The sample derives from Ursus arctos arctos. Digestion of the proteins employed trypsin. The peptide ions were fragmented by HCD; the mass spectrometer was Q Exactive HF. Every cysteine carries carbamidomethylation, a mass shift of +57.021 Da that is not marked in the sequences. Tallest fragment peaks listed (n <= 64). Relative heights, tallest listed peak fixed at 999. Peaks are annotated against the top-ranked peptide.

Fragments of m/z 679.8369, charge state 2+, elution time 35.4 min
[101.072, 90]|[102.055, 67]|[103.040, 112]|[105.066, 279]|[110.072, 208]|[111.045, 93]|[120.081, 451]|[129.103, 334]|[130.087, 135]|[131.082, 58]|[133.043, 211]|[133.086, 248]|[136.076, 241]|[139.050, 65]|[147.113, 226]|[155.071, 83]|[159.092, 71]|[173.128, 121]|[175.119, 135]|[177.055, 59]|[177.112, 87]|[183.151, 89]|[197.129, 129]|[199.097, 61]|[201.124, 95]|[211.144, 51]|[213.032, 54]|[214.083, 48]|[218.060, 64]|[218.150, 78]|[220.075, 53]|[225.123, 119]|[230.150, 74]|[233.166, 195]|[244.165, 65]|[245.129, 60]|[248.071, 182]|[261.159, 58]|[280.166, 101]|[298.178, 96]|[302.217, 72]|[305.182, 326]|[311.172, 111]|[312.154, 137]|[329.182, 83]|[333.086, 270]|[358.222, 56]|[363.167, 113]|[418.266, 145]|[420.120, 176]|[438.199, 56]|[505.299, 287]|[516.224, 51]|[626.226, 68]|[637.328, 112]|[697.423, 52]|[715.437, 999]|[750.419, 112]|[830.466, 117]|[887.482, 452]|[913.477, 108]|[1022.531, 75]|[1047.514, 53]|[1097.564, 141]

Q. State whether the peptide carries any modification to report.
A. Yes. To report: cyclisation to pyroglutamate on the N-terminus.

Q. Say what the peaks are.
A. 147.113 [y1 +K]; 218.150 [y2 +A]; 305.182 [y3 +S]; 418.266 [y4 +L]; 505.299 [y5 +S]; 715.437 [y7 +PL]; 358.222 [y7^2]; 830.466 [y8 +D]; 887.482 [y9 +G]; 1047.514 [y10 +C]; 225.123 [b2 +[-17.0265]-QL]; 312.154 [b3 +S]; 129.103 [y1-18]; 130.087 [y1-17]; 201.124 [y2-17]; 697.423 [y7-18]; 626.226 [b6-18]; 197.129 [a2]; 280.166 [internal PLS-18]; 298.178 [internal PLS]; 333.086 [internal CGD]; 420.120 [internal SCGD]; 101.072 [Imm-Q]; 133.043 [Imm-C(cam)]

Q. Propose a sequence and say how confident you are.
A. [-17.0265]-QLSCGDPLSLSAK
Match probability: 99%

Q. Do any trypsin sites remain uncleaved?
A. There are none.